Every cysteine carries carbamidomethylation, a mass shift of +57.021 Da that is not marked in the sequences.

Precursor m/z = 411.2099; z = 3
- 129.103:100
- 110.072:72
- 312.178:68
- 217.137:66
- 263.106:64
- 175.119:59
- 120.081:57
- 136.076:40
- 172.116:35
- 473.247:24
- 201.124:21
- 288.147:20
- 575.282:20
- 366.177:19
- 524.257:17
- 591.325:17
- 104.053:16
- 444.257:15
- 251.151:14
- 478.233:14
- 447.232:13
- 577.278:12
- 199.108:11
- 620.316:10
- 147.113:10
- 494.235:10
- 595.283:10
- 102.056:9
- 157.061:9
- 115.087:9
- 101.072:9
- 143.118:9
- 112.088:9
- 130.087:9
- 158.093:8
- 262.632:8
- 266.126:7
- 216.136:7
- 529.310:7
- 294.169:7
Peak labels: y1 at 175.119 | y2 at 312.178 | y4 at 524.257 | y4++ at 262.632 | b3 at 366.177 | b4 at 494.235 | b5 at 595.283 | y1-NH3 at 158.093 | y2-H2O at 294.169 | y5-NH3 at 620.316 | b5-H2O at 577.278 | a2 at 201.124 | Imm-Q at 101.072 | Imm-H at 110.072 | Imm-R-NH3 at 112.088
Match: DIHQTIPDHR
Certainty: 99%
Modifications: none; Chemical formula: C52H82N18O17; Error: -2.2 ppm; Share of listed intensity explained: 36%; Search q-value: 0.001; Protein match: Phosphoglycerate mutase family domain-containing protein (NCU01845, V5IN65); Precursor neutral mass: 1230.608 Da; Residues the ladder does not order: D1-H3, P7-D8

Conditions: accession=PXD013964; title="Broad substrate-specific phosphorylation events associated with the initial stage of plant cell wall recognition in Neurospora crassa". Source organism: Neurospora crassa. Recorded for this sample: strain: FGSC 2489; genotype: wild type; medium: Vogel's salts, pre-grown on 2% sucrose; treatment: D-galacturonic acid + L-rhamnose; dose: 1 mM each; time: 2 minute. The peptides come from proteins digested with trypsin. The peptides were measured on Q Exactive.